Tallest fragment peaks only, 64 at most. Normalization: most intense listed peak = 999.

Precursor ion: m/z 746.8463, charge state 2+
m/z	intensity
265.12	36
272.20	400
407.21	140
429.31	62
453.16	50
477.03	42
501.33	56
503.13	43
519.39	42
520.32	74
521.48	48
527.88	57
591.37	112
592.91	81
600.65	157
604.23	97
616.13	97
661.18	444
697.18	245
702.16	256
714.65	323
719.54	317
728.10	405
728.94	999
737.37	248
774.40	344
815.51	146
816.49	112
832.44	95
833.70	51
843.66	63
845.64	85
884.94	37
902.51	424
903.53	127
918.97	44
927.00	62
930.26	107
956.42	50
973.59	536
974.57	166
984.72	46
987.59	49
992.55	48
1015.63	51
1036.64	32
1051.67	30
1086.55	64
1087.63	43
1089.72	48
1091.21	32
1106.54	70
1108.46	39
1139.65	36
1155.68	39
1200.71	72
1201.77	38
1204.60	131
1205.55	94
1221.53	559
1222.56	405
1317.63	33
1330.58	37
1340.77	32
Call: YENLAQLC[+57.0215]NDPR
ID confidence: almost certain, 99%
Competing matches: n/a
Modified residues: carbamidomethylation on C8
Calculated mass: 1491.6776 Da
Mass error: +0.3 ppm
Explained intensity: 54%
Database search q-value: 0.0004
Stretches of unproven order: Y1-E2, P11-R12
What each peak is:
| m/z | ion |
|---|---|
| 272.20 | y(2) +PR |
| 501.33 | y(4) +ND |
| 661.18 | y(5) +C[+57.0215] |
| 774.40 | y(6) +L |
| 902.51 | y(7) +Q |
| 973.59 | y(8) +A |
| 1086.55 | y(9) +L |
| 1200.71 | y(10) +N |
| 407.21 | b(3) +YEN |
| 520.32 | b(4) +L |
| 591.37 | b(5) +A |
| 719.54 | b(6) +Q |
| 832.44 | b(7) +L |
| 992.55 | b(8) +C[+57.0215] |
| 1106.54 | b(9) +N |
| 1221.53 | b(10) +D |
| 956.42 | y(8)-NH3 |
| 503.13 | b(4)-NH3 |
| 815.51 | b(7)-NH3 |
| 1204.60 | b(10)-NH3 |
| 265.12 | a(2) |
| 903.53 | y(7)+i |
| 974.57 | y(8)+i |
| 1087.63 | y(9)+i |
| 1201.77 | y(10)+i |
| 1205.55 | b(10)-NH3+i |
| 1222.56 | b(10)+i |

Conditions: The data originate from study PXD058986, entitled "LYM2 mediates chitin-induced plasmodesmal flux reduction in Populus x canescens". organism=Populus tremula x Populus alba. The study asks whether poplar LYM2 paralogs and PcLYM2-2 splice variants are made as proteins and bind chitin. Leaf protein extracts of soil-grown grey poplar were enriched on chitin magnetic beads, and the pull-downs were separated by SDS-PAGE, digested in-gel and analysed by LC-MS/MS; there is no control group. The sample: strain: INRA 717-1B4; material: leaf; extract: chitin bead affinity pull-down, SDS-PAGE gel slice in-gel tryptic digest. Peptides were produced with trypsin as the protease. Acquisition was done on LTQ Orbitrap Velos. Fragment tolerance: 0.5 m/z.